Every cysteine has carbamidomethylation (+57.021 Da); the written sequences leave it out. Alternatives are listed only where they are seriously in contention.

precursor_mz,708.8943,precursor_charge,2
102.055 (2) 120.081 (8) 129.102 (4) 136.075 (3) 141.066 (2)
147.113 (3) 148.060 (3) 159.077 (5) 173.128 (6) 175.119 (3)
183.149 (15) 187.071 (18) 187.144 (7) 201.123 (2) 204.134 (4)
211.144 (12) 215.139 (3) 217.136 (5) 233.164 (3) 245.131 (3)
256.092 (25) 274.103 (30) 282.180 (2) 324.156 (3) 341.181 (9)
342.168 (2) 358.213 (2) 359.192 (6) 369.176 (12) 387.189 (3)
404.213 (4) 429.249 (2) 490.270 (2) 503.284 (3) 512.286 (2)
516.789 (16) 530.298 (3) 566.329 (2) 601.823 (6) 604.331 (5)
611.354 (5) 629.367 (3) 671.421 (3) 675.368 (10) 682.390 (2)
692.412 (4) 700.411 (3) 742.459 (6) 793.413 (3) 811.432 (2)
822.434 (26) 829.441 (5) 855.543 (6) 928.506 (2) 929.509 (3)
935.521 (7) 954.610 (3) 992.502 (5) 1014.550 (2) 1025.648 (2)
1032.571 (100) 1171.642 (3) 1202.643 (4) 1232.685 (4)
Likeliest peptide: TLPLAQGVKFDVE (prob. 90%)
Modifications: none | Elemental formula: C65H105N15O20 | Theoretical neutral mass: 1415.7660 Da | Mass error: +5.7 ppm | Residues whose order the peaks leave open: T1-L2, P3-L4, A5-Q6, G7-V12
Peak labels:
| m/z | ion |
|---|---|
| 102.055 | E immonium |
| 120.081 | F immonium |
| 148.060 | y(1) |
| 187.144 | a(2) |
| 215.139 | b(2) |
| 601.823 | y(11)++ |
| 793.413 | y(7) |
| 992.502 | y(9) |
| 1202.643 | y(11) |
Probably mixed in: GESLPIFATVAEGK, charge 2, m/z 709.88; its peaks: y(1) 147.113, b(2) 187.071, y(2) 204.134, b(3) 274.103, b(4) 387.189, y(4) 404.213, y(5) 503.284, y(6) 604.331, y(7) 675.368, y(8) 822.434, y(9) 935.521, y(10) 1032.571, y(12) 1232.685

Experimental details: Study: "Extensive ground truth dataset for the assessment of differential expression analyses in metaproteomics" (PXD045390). Proteins were digested with trypsin. Mass spectrometer: Orbitrap Exploris 480. Fragmentation method: HCD.